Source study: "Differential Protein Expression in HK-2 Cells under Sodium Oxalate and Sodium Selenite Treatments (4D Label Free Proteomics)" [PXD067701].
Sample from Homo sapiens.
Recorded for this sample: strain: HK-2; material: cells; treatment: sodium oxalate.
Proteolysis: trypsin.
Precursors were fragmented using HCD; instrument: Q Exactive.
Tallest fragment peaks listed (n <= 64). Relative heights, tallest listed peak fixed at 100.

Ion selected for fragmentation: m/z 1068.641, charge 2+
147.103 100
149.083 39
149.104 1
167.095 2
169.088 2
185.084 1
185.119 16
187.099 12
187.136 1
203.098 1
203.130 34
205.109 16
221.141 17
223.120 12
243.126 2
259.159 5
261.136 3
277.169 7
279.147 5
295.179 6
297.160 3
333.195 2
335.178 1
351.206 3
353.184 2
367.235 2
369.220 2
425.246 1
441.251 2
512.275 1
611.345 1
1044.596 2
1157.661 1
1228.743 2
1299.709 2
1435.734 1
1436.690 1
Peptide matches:
1. ILPTLEAVAALGNK[+43.0058]VVESLR, 25%
Neutral mass: 2135.267 Da
Annotated peaks: 1044.596: y9, 1157.661: y10 +L